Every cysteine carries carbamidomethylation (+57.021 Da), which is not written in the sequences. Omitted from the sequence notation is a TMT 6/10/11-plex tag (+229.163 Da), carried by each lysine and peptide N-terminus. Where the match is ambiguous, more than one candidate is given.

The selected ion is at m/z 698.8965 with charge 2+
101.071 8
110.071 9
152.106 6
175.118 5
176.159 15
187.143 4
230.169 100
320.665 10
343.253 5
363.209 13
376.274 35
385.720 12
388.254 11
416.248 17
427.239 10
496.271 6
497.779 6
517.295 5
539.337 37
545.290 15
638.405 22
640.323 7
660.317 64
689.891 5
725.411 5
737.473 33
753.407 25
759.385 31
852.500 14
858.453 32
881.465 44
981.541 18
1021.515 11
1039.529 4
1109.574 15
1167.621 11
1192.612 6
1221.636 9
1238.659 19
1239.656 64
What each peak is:
* 376.274 = y1 +K
* 539.337 = y2 +Y
* 638.405 = y3 +V
* 737.473 = y4 +V
* 852.500 = y5 +D
* 981.541 = y6 +E
* 416.248 = b1 +W
* 545.290 = b2 +E
* 660.317 = b3 +D
* 759.385 = b4 +V
* 858.453 = b5 +V
* 1021.515 = b6 +Y
* 388.254 = a1
* 517.295 = a2
* 689.891 = parent-18^2
* 230.169 = tag ion
Top hit: WEDVVYK - almost certain
Elemental formula: C61[13C]8H103N11[15N]2O17 | Calculated mass: 1395.7804 Da | Precursor error: -1.4 ppm | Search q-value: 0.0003 | From protein: Calcyclin-binding protein (NEMVEDRAFT_v1g166897, A7S627) | Position in protein: 166-172

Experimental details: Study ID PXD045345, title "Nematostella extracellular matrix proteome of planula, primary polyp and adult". Taxon: Nematostella vectensis. Experimental condition: material: decellularized mesoglea (extracellular matrix). The digestion used trypsin. Spectra from Q Exactive.